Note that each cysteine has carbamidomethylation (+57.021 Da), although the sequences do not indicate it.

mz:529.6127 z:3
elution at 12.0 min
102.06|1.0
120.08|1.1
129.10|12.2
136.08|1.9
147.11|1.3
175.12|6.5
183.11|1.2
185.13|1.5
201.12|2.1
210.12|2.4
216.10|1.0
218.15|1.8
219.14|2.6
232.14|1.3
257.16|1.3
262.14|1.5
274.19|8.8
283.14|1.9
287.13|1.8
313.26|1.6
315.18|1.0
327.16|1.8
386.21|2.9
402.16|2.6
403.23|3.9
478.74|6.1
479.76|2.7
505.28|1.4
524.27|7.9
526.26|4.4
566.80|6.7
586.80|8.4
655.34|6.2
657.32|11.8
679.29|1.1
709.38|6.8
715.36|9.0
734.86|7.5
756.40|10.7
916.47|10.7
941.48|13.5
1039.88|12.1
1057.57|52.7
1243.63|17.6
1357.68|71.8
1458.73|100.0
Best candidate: KTNADVNAVRDEVR
Certainty: confident, 99%
Monoisotopic mass: 1585.8172 Da
Intensity explained: 73%
Backbone bonds with an ion: 9 of 13
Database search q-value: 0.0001
Annotation:
- 102.06: immonium E
- 175.12: y1
- 216.10: TN internal
- 257.16: y2-NH3
- 274.19: y2
- 287.13: TNA internal
- 327.16: b3-NH3
- 402.16: TNAD internal
- 403.23: y3
- 479.76: y8^2+
- 586.80: y10^2+
- 657.32: b12^2+
- 756.40: y6-NH3
- 941.48: y8-NH3
- 1057.57: y9
- 1243.63: y11
- 1357.68: y12
- 1458.73: y13

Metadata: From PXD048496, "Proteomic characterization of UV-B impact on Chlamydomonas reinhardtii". The biological source of the sample is Chlamydomonas reinhardtii. Conditions of this sample: material: cells, membrane-enriched pellet; treatment: UV-B; time: 16 h; medium: High Salt Medium. Enzymatic digestion was performed using trypsin. Acquisition instrument: Q Exactive HF.